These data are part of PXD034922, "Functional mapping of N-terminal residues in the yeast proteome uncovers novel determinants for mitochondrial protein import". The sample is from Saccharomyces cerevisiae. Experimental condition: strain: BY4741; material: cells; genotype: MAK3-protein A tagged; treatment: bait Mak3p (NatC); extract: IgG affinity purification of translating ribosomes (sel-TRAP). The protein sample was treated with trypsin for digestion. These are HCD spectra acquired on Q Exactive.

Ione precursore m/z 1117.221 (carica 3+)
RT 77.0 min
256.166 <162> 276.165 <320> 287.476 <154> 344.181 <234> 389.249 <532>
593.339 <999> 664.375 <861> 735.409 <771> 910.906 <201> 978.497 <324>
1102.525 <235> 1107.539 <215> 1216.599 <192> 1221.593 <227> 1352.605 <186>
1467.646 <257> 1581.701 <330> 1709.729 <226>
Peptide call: LTEIGVSSDEALLALQQNDMNENEAAGFLTR (confidence 90%)
Modifications: none; Calculated mass: 3348.6144 Da; Bond coverage: 14 of 30; Protein match: Putative ATP-dependent RNA helicase YLR419W (YLR419W, Q06698); Protein positions: 375-405; Measured neutral mass: 3348.641 Da
Assignments: 276.17 -> y2, 389.25 -> y3, 593.34 -> y5, 664.38 -> y6, 735.41 -> y7, 978.50 -> y9, 1107.54 -> y10, 1221.59 -> y11, 1352.61 -> y12, 1467.65 -> y13, 1581.70 -> y14, 1709.73 -> y15, 344.18 -> b3, 1102.53 -> b11, 910.91 -> y16-NH3++